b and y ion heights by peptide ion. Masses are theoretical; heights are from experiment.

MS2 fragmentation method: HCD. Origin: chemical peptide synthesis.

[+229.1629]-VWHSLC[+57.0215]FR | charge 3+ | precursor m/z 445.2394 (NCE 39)
175.119	37	y(1)
322.187	20	y(2)
326.692	31	b(3)^2
329.239	100	b(1)
370.208	29	b(4)^2
410.200	8	y(6)^2
426.750	4	b(5)^2
482.218	39	y(3)
503.240	1	y(7)^2
506.765	2	b(6)^2
515.318	40	b(2)
580.300	2	b(7)^2
595.302	49	y(4)
652.377	5	b(3)
682.334	99	y(5)
739.409	1	b(4)
819.393	9	y(6)
1005.472	1	y(7)

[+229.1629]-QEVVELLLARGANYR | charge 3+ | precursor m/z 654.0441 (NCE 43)
175.119	85	y(1)
338.182	12	y(2)
358.229	41	b(1)
368.696	5	y(6)^2
404.215	6	y(7)^2
452.225	6	y(3)
460.757	6	y(8)^2
487.271	85	b(2)
523.262	6	y(4)
573.841	41	y(10)^2
580.284	53	y(5)
586.340	88	b(3)
638.362	6	y(11)^2
685.408	55	b(4)
687.896	9	y(12)^2
690.924	4	b(10)^2
736.385	3	y(6)
737.430	17	y(13)^2
754.954	4	b(12)^2
801.952	14	y(14)^2
807.422	3	y(7)
811.975	15	b(13)^2
814.451	100	b(5)
893.507	10	b(14)^2
920.506	3	y(8)
927.535	33	b(6)
1033.590	3	y(9)
1040.619	9	b(7)
1275.717	3	y(11)

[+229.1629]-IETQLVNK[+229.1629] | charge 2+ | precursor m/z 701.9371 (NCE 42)
343.254	79	b(1)
376.276	81	y(1)
472.297	80	b(2)
490.319	88	y(2)
573.345	41	b(3)
589.387	55	y(3)
701.403	100	b(4)
814.487	66	b(5)
830.530	12	y(5)
913.556	28	b(6)
931.577	19	y(6)
1027.599	11	b(7)
1060.620	15	y(7)

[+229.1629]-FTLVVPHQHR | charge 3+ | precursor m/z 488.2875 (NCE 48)
175.119	32	y(1)
289.151	9	y(4)^2
312.178	12	y(2)
377.239	42	b(1)
440.236	17	y(3)
478.286	100	b(2)
577.295	13	y(4)
591.370	59	b(3)
674.348	20	y(5)
690.439	14	b(4)
773.417	1	y(6)
789.507	1	b(5)

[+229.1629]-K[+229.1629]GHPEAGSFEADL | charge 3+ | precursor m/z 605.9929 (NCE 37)
132.102	33	y(1)
247.129	33	y(2)
294.218	1	b(1)^2
318.166	2	y(3)
322.728	3	b(2)^2
391.258	69	b(3)^2
439.784	5	b(4)^2
504.306	59	b(5)^2
539.824	33	b(6)^2
568.335	55	b(7)^2
587.428	8	b(1)
611.851	100	b(8)^2
644.450	6	b(2)
685.385	43	b(9)^2
749.906	58	b(10)^2
781.508	30	b(3)
785.425	9	b(11)^2
842.938	17	b(12)^2

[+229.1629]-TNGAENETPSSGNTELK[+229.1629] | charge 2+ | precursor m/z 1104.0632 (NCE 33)
331.218	19	b(1)
376.276	62	y(1)
445.261	23	b(2)
489.360	46	y(2)
502.282	21	b(3)
573.319	30	b(4)
581.319	2	y(9)^2
618.402	18	y(3)
702.362	38	b(5)
719.450	17	y(4)
816.405	33	b(6)
833.493	9	y(5)
890.514	21	y(6)
945.448	64	b(7)
977.547	19	y(7)
1046.495	63	b(8)
1064.578	11	y(8)
1161.631	100	y(9)
1230.580	7	b(10)
1262.679	24	y(10)
1317.612	5	b(11)
1374.633	4	b(12)
1391.722	9	y(11)
1488.676	8	b(13)
1505.765	14	y(12)
1589.724	3	b(14)
1634.807	7	y(13)
1705.844	2	y(14)
1718.767	8	b(15)
1762.866	5	y(15)
1831.851	5	b(16)
1876.909	3	y(16)

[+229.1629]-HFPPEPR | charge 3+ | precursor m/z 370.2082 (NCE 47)
175.119	65	y(1)
184.118	8	b(1)^2
249.637	1	y(4)^2
272.172	100	y(2)
367.229	76	b(1)
401.214	3	y(3)
498.267	19	y(4)
514.298	7	b(2)
595.320	3	y(5)

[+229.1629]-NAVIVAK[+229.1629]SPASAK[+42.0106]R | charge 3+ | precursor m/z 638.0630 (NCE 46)
175.119	63	y(1)
344.213	71	b(1)
415.250	100	b(2)
416.262	21	y(3)
503.294	8	y(4)
514.319	85	b(3)
558.340	3	y(8)^2
574.331	5	y(5)
577.887	9	b(7)^2
593.859	3	y(9)^2
621.403	8	b(8)^2
627.403	43	b(4)
643.393	2	y(10)^2
671.383	25	y(6)
699.935	1	y(11)^2
705.448	1	b(10)^2
726.471	16	b(5)
749.469	3	y(12)^2
758.416	14	y(7)
797.508	8	b(6)
1115.673	2	y(8)
1186.711	6	y(9)
1285.779	4	y(10)
1398.863	2	y(11)

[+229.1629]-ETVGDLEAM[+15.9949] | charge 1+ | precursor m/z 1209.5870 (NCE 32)
166.053	1	y(1)
237.090	2	y(2)
359.213	23	b(1)
460.260	25	b(2)
559.329	23	b(3)
616.350	11	b(4)
731.377	100	b(5)
844.461	28	b(6)
973.504	49	b(7)
1044.541	22	b(8)

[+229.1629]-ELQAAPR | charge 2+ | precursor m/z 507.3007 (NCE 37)
175.119	73	y(1)
272.172	25	y(2)
343.209	11	y(3)
359.213	36	b(1)
414.246	14	y(4)
472.297	27	b(2)
542.305	14	y(5)
600.355	73	b(3)
655.389	48	y(6)
671.393	100	b(4)
742.430	92	b(5)

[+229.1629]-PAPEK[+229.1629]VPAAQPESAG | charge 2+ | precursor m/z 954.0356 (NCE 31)
234.108	2	y(3)
398.260	28	b(2)
460.204	43	y(5)
588.262	3	y(6)
589.371	2	b(7)^2
624.355	7	b(4)
624.889	17	b(8)^2
660.408	30	b(9)^2
724.437	100	b(10)^2
772.964	2	b(11)^2
827.389	10	y(9)
837.485	26	b(12)^2
881.001	18	b(13)^2
916.520	9	b(14)^2
981.613	13	b(5)
1080.682	25	b(6)
1248.772	5	b(8)
1319.809	6	b(9)
1447.867	15	b(10)
1509.811	4	y(13)

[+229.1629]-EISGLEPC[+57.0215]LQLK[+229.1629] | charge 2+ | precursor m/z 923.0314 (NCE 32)
359.213	52	b(1)
376.276	47	y(1)
472.297	37	b(2)
489.360	29	y(2)
494.297	4	y(6)^2
559.329	24	b(3)
616.350	22	b(4)
617.418	18	y(3)
729.434	37	b(5)
858.477	100	b(6)
890.533	7	y(5)
955.530	3	b(7)
987.586	98	y(6)
1115.560	8	b(8)
1116.628	20	y(7)
1228.645	7	b(9)
1286.734	11	y(9)
1356.703	11	b(10)
1373.766	18	y(10)
1469.787	8	b(11)
1486.850	10	y(11)

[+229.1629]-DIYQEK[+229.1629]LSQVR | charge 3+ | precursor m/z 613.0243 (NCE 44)
175.119	59	y(1)
274.187	8	y(2)
345.197	100	b(1)
402.246	6	y(3)
458.281	46	b(2)
480.314	6	y(6)^2
489.278	13	y(4)
544.835	2	y(7)^2
602.362	10	y(5)
608.864	3	y(8)^2
618.355	20	b(6)^2
621.345	25	b(3)
674.897	5	b(7)^2
690.396	4	y(9)^2
718.414	4	b(8)^2
746.938	6	y(10)^2
749.403	14	b(4)
782.443	2	b(9)^2
878.446	13	b(5)
959.620	2	y(6)
1088.662	2	y(7)
1379.784	2	y(9)

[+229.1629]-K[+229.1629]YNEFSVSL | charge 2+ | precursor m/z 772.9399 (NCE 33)
132.102	2	y(1)
219.134	15	y(2)
318.202	1	y(3)
497.292	28	b(4)^2
570.826	35	b(5)^2
587.428	4	b(1)
614.342	100	b(6)^2
663.877	43	b(7)^2
707.393	26	b(8)^2
750.491	1	b(2)
864.534	1	b(3)
993.577	3	b(4)
1140.645	2	b(5)
1227.677	3	b(6)